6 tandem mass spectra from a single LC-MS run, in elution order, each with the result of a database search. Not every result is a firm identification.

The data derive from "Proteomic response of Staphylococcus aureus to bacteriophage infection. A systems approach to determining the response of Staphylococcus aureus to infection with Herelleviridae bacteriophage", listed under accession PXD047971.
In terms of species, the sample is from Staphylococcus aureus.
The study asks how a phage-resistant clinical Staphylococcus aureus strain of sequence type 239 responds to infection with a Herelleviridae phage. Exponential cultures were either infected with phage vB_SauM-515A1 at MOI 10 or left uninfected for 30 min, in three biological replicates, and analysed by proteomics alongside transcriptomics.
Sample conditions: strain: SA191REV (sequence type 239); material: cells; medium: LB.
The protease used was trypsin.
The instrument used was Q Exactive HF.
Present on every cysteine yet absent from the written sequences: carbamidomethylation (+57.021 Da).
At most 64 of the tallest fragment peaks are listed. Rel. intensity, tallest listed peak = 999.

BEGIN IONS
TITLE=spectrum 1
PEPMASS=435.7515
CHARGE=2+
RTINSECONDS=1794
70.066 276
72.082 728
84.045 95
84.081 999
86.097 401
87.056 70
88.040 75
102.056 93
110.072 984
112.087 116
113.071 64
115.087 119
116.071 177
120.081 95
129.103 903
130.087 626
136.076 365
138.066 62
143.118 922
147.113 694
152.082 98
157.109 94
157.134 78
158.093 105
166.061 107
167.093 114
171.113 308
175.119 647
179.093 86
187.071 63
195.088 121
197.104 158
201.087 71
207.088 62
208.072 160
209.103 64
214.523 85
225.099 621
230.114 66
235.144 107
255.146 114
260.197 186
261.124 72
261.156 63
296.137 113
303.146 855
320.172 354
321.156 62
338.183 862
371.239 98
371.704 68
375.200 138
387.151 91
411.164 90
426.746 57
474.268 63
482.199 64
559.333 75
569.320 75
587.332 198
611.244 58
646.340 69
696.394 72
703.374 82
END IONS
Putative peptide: RPFVSHK
Probability correct: 0.90
Modifications: none | Theoretical neutral mass: 869.4872 Da | Order taken from the database: R1-S5
Ions assigned: 70.066 -> immonium P | 72.082 -> immonium V | 84.081 -> immonium K-NH3 | 110.072 -> immonium H | 112.087 -> immonium R-NH3 | 120.081 -> immonium F | 129.103 -> y(1)-H2O | 130.087 -> y(1)-NH3 | 147.113 -> y(1) | 426.746 -> prec-H2O(2+) | 559.333 -> a(5) | 569.320 -> b(5)-H2O | 587.332 -> b(5) | 696.394 -> y(6)-H2O

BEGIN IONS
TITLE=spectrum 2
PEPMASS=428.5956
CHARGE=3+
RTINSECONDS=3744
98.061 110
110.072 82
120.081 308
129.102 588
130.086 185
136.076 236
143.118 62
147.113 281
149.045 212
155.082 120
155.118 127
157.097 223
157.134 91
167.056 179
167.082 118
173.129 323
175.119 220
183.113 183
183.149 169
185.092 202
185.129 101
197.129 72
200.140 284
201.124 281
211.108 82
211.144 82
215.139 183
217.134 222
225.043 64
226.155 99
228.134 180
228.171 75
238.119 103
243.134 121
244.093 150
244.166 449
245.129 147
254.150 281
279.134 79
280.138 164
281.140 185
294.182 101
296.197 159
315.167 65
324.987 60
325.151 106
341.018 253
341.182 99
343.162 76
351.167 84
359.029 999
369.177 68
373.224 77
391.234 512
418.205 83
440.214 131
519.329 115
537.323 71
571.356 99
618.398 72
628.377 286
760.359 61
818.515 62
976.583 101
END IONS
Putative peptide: IPPSASIVKPFK
Probability correct: 0.99
Modifications: none | Theoretical neutral mass: 1282.7649 Da | Order taken from the database: I1-P2, S4-A5, S6-I7
Ions assigned: 120.081 -> immonium F | 129.102 -> y(1)-H2O | 130.086 -> y(1)-NH3 | 147.113 -> y(1) | 183.149 -> a(2) | 211.144 -> b(2) | 294.182 -> y(2) | 373.224 -> y(3)-H2O | 391.234 -> y(3) | 519.329 -> y(4) | 537.323 -> y(10)(2+) | 618.398 -> y(5) | 818.515 -> y(7) | 976.583 -> y(9)

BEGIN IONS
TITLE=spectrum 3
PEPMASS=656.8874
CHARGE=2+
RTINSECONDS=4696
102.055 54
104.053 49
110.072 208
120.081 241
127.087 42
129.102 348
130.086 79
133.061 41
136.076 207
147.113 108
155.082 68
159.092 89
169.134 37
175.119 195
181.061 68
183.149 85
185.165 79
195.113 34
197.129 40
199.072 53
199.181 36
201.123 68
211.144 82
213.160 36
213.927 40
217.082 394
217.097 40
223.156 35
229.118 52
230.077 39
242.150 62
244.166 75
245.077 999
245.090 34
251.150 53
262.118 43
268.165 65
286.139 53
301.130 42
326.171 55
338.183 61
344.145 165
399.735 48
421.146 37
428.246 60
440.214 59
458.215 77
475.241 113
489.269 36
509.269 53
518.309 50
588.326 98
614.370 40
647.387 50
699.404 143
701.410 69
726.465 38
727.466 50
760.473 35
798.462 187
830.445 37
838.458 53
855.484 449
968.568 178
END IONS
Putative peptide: KLQLMPLDNLK
Probability correct: 0.90
Modifications: none | Theoretical neutral mass: 1311.7584 Da | Order taken from the database: K1-L4, P6-L7, D8-L10
Ions assigned: 104.053 -> immonium M | 129.102 -> y(1)-H2O | 130.086 -> y(1)-NH3 | 147.113 -> y(1) | 489.269 -> y(4) | 614.370 -> b(5) | 699.404 -> y(6) | 830.445 -> y(7)
Likely interfering peptide: DEVIGPLLHYR (2+, m/z 656.36): 175.119 -> y(1) | 245.077 -> b(2) | 338.183 -> y(2) | 344.145 -> b(3) | 475.241 -> y(3) | 588.326 -> y(4) | 701.410 -> y(5) | 798.462 -> y(6) | 855.484 -> y(7) | 968.568 -> y(8)

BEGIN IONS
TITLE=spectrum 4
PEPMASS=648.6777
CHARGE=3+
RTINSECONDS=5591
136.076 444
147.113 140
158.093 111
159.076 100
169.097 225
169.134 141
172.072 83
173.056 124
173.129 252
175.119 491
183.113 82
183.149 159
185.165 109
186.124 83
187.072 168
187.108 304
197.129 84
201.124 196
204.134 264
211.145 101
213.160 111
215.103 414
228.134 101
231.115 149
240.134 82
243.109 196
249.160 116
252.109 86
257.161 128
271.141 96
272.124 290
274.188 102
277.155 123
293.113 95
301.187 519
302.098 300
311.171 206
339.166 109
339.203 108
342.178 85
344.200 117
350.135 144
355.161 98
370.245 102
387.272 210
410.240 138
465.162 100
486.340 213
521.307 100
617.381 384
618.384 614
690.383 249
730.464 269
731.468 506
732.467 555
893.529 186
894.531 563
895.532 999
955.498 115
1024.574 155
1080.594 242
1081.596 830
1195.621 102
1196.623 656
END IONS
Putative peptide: AAFTVASIDLGAHPEFLGK
Probability correct: 0.60
Ions assigned: 147.113 -> y(1) | 186.124 -> y(2)-H2O | 187.108 -> y(2)-NH3 | 204.134 -> y(2) | 690.383 -> y(6) | 955.498 -> y(9)
Likely interfering peptide: VDGEYIMVLVR (2+, m/z 647.35): 175.119 -> y(1) | 215.103 -> b(2) | 272.124 -> b(3) | 274.188 -> y(2) | 387.272 -> y(3) | 486.340 -> y(4) | 617.381 -> y(5) | 730.464 -> y(6) | 893.529 -> y(7)

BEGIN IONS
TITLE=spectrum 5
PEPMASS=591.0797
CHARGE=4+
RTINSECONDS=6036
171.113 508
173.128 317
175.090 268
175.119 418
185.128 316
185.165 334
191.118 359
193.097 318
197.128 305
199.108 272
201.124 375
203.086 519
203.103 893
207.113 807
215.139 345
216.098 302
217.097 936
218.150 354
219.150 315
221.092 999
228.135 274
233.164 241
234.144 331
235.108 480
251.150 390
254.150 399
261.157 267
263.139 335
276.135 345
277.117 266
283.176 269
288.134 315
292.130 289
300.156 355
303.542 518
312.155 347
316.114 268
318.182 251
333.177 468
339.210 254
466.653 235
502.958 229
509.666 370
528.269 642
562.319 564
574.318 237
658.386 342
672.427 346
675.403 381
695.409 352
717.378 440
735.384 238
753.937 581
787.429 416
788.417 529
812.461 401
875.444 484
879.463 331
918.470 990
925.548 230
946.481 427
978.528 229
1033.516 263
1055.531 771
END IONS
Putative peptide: YGAFVGLFPGKDALLHISQISK
Probability correct: 0.90
Modifications: none | Theoretical neutral mass: 2360.2893 Da | From protein: Polyribonucleotide nucleotidyltransferase (pnp, Q99UJ8) | Order taken from the database: Y1-G2, F4-F8, P9-L14, S18-I20, S21-K22
Ions assigned: 193.097 -> a(2) | 221.092 -> b(2) | 234.144 -> y(2) | 292.130 -> b(3) | 502.958 -> y(14)(3+) | 562.319 -> y(5) | 675.403 -> y(6) | 753.937 -> y(14)(2+) | 812.461 -> y(7) | 925.548 -> y(8)

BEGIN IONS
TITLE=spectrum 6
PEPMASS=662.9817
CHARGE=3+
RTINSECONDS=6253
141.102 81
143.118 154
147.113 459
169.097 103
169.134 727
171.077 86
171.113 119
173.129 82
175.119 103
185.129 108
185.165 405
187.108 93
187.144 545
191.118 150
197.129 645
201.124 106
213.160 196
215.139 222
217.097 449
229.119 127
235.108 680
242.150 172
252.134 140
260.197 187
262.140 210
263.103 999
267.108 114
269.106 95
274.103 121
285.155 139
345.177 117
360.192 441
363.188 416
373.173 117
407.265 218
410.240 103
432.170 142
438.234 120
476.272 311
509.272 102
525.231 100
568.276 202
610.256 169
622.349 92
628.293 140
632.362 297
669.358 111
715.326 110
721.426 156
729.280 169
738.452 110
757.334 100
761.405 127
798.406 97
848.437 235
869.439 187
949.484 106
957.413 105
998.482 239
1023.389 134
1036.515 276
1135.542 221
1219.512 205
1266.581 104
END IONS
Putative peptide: FDVPVYMHEAEFDFLK
Probability correct: 0.99
Modifications: none | Theoretical neutral mass: 1985.9233 Da | Order taken from the database: F1-D2, V3-V5, F12-D13
Ions assigned: 147.113 -> y(1) | 235.108 -> a(2) | 260.197 -> y(2) | 263.103 -> b(2) | 360.192 -> internal-PVY | 407.265 -> y(3) | 432.170 -> internal-YMH | 568.276 -> y(9)(2+) | 628.293 -> internal-PVYMH | 669.358 -> y(5) | 715.326 -> y(11)(2+) | 757.334 -> internal-PVYMHE | 798.406 -> y(6) | 869.439 -> y(7) | 998.482 -> y(8) | 1135.542 -> y(9) | 1266.581 -> y(10)
Likely interfering peptide: VLNGLGIALVSTSEGVITDK (3+, m/z 662.71): 213.160 -> b(2) | 262.140 -> y(2) | 363.188 -> y(3) | 476.272 -> y(4) | 632.362 -> y(6) | 738.452 -> b(8) | 761.405 -> y(7) | 848.437 -> y(8) | 949.484 -> y(9) | 1036.515 -> y(10)